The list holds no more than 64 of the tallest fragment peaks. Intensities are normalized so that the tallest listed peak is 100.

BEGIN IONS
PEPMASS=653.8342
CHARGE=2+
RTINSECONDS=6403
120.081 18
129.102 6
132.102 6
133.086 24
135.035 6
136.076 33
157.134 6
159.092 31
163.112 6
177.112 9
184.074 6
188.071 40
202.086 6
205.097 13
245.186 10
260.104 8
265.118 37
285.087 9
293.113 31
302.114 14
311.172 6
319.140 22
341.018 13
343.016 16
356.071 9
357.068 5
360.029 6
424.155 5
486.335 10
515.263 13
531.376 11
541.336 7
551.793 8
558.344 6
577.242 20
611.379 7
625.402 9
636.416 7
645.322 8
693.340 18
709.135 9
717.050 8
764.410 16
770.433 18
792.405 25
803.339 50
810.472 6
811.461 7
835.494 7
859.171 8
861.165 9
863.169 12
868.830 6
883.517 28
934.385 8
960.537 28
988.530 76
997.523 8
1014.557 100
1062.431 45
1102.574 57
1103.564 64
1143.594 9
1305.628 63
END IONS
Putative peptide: YEMIRVPVNW, 99%
PTMs: none
Chemical formula: C61H91N15O15S
Calculated monoisotopic mass: 1305.6540 Da
Error: -0.1 ppm
Intensity explained: 51%
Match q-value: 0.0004
Source protein: Plastin-1 (PLS1, Q14651)
Protein positions: 431-440
Organism: Homo sapiens
Interpreted peaks: 136.08 [Y immonium], 159.09 [W immonium], 205.10 [y1+], 265.12 [a2+], 293.11 [b2+], 302.11 [y2-NH3+], 311.17 [PVN internal], 319.14 [y2+], 424.16 [b3+], 515.26 [y4+], 551.79 [b9++], 645.32 [precursor-NH3++], 693.34 [b5+], 764.41 [a6+], 770.43 [y6+], 792.41 [b6+], 883.52 [y7+], 960.54 [a8+], 988.53 [b8+], 997.52 [y8-NH3+], 1014.56 [y8+], 1102.57 [b9+], 1143.59 [y9+]

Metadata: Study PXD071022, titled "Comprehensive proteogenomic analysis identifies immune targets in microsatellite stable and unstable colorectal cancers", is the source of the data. Material from Homo sapiens was analysed. There was no protease digestion in this experiment. Data were collected on Orbitrap Ascend.